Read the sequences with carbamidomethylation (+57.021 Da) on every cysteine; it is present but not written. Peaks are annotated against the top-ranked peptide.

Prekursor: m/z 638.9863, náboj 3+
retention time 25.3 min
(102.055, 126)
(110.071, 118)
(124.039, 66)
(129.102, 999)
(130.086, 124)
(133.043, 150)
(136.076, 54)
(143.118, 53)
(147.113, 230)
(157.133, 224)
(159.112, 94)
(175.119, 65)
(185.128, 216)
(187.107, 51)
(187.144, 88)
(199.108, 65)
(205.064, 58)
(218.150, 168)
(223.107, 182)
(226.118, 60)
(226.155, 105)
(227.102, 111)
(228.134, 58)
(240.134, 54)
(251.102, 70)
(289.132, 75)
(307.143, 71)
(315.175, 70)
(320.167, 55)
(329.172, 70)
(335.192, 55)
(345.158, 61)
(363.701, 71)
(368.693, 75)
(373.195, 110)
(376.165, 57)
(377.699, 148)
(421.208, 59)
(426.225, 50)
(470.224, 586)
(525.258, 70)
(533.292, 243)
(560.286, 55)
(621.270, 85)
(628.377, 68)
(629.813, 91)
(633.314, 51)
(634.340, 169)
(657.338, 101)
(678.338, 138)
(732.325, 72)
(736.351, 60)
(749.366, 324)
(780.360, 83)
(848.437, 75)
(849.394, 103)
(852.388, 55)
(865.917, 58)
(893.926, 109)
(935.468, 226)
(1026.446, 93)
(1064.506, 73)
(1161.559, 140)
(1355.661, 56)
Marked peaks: [(147.113, "y1 +K"), (335.192, "y3 +ST"), (533.292, "y5 +PT"), (634.340, "y6 +T"), (749.366, "y7 +D"), (848.437, "y8 +V"), (935.468, "y9 +S"), (1064.506, "y10 +E"), (1161.559, "y11 +P"), (629.813, "y12 2+ +P"), (1355.661, "y13 +P"), (678.338, "y13 2+"), (865.917, "y16 2+ +CKS"), (185.128, "b2 +IA"), (345.158, "b3 +C"), (560.286, "b5 +KS"), (657.338, "b6 +P"), (329.172, "b6 2+"), (377.699, "b7 2+ +P"), (426.225, "b8 2+ +P"), (129.102, "y1-H2O"), (130.086, "y1-NH3"), (320.167, "b6-H2O 2+"), (368.693, "b7-H2O 2+"), (525.258, "b10-H2O 2+"), (157.133, "a2"), (633.314, "precursor-NH3 3+"), (159.112, "internal SV-CO"), (187.107, "internal SV"), (199.108, "internal TP"), (227.102, "internal PE"), (289.132, "internal CK"), (376.165, "internal CKS"), (421.208, "internal PPPE"), (102.055, "E immonium"), (133.043, "C(cam) immonium")]
Likeliest peptide: IACKSPPPESVDTPTSTK (99%)
Molecular formula: C81H135N21O30S
Calculated mass: 1913.9404 Da
Matched intensity: 64%
Cleavages seen: 13 of 17
Taxon: Homo sapiens
Measured neutral mass: 1913.937 Da
Residues the ladder does not order: I1-A2, K4-S5, P14-T15, S16-T17

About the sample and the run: Sample: Homo sapiens. Recorded for this sample: method: strong cation exchange fractionation; extract: strong cation exchange peptide fraction; fraction: SCX fraction 4. Proteins were digested with trypsin. Acquired with HCD fragmentation.